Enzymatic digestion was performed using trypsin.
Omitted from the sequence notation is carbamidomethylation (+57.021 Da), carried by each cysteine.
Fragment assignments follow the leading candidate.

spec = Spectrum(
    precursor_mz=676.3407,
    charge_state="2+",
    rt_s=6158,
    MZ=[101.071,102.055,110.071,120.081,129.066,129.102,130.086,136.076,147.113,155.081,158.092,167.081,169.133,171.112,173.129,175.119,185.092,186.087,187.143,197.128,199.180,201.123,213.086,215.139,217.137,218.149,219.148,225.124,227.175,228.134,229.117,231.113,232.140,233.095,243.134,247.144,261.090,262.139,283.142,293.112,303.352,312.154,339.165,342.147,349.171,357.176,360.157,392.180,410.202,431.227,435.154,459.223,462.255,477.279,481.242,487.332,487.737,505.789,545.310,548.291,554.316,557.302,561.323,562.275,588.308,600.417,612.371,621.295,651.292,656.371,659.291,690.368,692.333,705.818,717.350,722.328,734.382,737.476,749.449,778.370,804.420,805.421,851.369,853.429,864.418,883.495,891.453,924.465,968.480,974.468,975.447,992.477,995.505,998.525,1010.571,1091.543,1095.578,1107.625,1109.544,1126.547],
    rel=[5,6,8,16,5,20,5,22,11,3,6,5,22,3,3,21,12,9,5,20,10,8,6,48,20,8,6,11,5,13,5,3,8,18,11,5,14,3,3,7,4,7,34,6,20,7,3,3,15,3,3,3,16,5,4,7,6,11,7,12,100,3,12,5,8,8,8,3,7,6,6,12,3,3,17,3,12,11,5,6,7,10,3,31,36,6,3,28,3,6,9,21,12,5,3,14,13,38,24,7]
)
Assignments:
| m/z | ion |
|---|---|
| 102.055 | a1 |
| 129.102 | y1-H2O |
| 130.086 | y1-NH3 |
| 136.076 | imm Y |
| 147.113 | y1 |
| 215.139 | a2 |
| 225.124 | b2-H2O |
| 243.134 | b2 |
| 262.139 | y2 |
| 339.165 | b3-H2O |
| 349.171 | y3 |
| 357.176 | b3 |
| 392.180 | int YEV |
| 410.202 | b4-H2O |
| 462.255 | y4 |
| 481.242 | b5-H2O |
| 561.323 | y5 |
| 690.368 | y6 |
| 853.429 | y7 |
| 924.465 | y8 |
| 995.505 | y9 |
| 1091.543 | y10-H2O |
| 1109.544 | y10 |
Likeliest peptide: EINAAYEVLSDK
Est. probability: 0.99
Calculated mass: 1350.6667 Da; Precursor mass error: +0.1 ppm; Intensity explained: 33%; Bonds covered: 10 of 11; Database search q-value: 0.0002; Neutral mass: 1350.667 Da